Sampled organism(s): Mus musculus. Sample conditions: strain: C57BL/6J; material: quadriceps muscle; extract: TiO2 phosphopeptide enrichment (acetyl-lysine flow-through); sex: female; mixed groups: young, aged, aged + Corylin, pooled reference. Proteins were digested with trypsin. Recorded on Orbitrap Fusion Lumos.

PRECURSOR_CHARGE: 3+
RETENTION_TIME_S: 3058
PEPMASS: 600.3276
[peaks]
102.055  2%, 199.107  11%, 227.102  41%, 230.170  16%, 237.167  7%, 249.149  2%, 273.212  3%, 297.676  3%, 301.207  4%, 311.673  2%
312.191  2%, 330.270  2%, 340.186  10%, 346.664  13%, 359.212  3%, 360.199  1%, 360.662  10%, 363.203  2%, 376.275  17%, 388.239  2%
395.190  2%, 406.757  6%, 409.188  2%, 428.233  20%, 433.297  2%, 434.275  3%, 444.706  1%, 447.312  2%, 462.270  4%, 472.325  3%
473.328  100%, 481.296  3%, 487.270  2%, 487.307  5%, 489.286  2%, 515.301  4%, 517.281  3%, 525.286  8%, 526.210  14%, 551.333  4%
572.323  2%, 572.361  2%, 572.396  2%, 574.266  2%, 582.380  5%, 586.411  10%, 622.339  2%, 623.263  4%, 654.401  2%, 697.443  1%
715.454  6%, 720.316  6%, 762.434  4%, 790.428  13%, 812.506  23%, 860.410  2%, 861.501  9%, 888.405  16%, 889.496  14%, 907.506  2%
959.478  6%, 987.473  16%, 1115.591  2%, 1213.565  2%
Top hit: [TMT6plex]-ES[Phospho]PPPAVPEIPK[TMT6plex]
Certainty: 99%
Intensity explained: 78%
Backbone bonds with an ion: 10 of 11
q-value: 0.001
Organism: Mus musculus
Neutral mass: 1797.961 Da
Specificity: one end was not made by the enzyme
Stretches of unproven order: P5-A6
Interpreted peaks:
  102.06 Imm-E
  199.11 internal PE-CO
  227.10 internal PE
  230.17 tag ion
  237.17 y2^2
  340.19 internal PEI
  359.21 b1
  363.20 internal PPPA
  376.28 y1
  406.76 y5^2
  428.23 b2-H3PO4
  462.27 internal PPPAV
  473.33 y2
  525.29 b3-H3PO4
  526.21 b2
  586.41 y3
  622.34 b4-H3PO4
  623.26 b3
  697.44 y4-H2O
  715.45 y4
  720.32 b4
  790.43 b6-H3PO4
  812.51 y5
  860.41 a6
  888.41 b6
  889.50 b7-H3PO4
  959.48 a7
  987.47 b7
  1115.59 b9-H3PO4
  1213.57 b9